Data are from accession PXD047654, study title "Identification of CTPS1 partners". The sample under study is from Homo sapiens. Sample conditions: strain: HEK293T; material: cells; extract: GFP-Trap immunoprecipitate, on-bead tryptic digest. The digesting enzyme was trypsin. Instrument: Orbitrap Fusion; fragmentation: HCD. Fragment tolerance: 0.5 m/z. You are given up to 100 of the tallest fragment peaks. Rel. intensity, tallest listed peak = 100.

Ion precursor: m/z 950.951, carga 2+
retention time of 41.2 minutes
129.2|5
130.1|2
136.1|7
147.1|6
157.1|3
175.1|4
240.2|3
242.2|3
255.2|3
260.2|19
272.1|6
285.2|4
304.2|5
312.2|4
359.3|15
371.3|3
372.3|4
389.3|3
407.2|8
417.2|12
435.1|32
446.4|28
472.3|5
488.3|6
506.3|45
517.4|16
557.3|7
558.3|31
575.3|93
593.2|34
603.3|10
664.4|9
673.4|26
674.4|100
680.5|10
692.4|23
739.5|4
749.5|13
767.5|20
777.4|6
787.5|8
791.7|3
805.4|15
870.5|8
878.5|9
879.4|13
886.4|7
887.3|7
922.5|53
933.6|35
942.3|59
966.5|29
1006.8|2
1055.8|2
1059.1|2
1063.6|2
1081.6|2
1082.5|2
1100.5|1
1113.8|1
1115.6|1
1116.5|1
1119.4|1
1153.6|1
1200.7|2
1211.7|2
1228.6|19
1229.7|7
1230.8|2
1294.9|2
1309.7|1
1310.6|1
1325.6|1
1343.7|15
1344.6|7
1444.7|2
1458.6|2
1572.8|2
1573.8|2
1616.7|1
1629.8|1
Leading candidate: RKGTDDFDFAGSFQGPR
Estimated probability: 99%
Monoisotopic mass: 1899.8864 Da | Explained intensity: 34% | Backbone bonds with an ion: 10 of 16 | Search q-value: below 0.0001 | Neutral mass: 1899.887 Da
Fragment matches: 674.4: y6-NH3 | 942.3: precursor-H2O 2+ | 558.3: b5 | 966.5: y9 | 673.4: b6 | 1228.6: y11 | 1343.7: y12 | 1229.7: y11 isotope | 1344.6: y12 isotope | 272.1: y2 | 129.2: a1 | 175.1: y1 | 285.2: b2 | 312.2: y3-NH3 | 255.2: y2-NH3 | 157.1: y1-H2O | 1081.6: y10 | 1572.8: b14 | 1444.7: b13 | 1573.8: b14 isotope | 1153.6: b10 | 1325.6: y12-H2O | 1629.8: b15